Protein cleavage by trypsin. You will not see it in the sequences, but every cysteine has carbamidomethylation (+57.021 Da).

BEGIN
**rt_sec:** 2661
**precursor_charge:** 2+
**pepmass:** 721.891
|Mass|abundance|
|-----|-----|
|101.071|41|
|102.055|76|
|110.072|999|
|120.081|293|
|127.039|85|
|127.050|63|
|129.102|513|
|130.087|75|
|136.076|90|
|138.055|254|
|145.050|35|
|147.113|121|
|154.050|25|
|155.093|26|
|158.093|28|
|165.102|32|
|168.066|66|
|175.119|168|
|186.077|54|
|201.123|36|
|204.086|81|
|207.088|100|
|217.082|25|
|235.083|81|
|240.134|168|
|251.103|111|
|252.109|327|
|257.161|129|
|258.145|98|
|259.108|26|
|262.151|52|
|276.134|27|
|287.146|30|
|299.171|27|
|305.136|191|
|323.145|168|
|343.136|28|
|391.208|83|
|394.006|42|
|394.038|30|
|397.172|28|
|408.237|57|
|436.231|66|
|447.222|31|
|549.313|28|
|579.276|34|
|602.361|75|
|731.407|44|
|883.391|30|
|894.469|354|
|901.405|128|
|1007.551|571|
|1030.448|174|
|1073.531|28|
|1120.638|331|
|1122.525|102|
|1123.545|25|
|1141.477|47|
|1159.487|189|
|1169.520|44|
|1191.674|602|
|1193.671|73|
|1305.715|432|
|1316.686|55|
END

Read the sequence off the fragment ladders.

Given a precursor m/z of 721.891 and a charge of 2+, the neutral mass equals 1441.767 Da.

y fragments, read from the C-terminus, starting with one water and one proton (19.018):
y1 175.119: +156.101 = R
y ion 602.361: +427.242 = a stretch of undetermined residues
y ion 731.407: +129.046 = E
y ion 894.469: +163.062 = Y
y ion 1007.551: +113.082 = L/I
y ion 1120.638: +113.087 = L/I
y ion 1191.674: +71.036 = A
y ion 1305.715: +114.041 = N
How far from the last y ion to MH+? 137.06 = H

b-ion ladder, read starting at the N-terminus, from a single proton (1.007):
b2 252.109: +251.102 = tentatively H + N, order unknown
b3 323.145: +71.036 = A
b4 436.231: +113.086 = L/I
b5 549.313: +113.082 = L/I

Result: HNALLYE<427.242>R, incomplete where a mass is shown. Mass does not tell L from I, so L stands for either.

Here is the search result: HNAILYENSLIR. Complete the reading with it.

NSLI accounts for the 427.242 gap (calc. 427.243).
Peptide mass: 1441.768 Da (calculated).

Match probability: 99%
Explained peaks:
102.055 Imm-E
110.072 Imm-H
136.076 Imm-Y
158.093 y1-NH3
175.119 y1
201.123 internal SL
235.083 b2-NH3
252.109 b2
299.171 internal NAI
305.136 b3-H2O
323.145 b3
408.237 a4
436.231 b4
549.313 b5
602.361 y5
731.407 y6
894.469 y7
1007.551 y8
1120.638 y9
1191.674 y10
1305.715 y11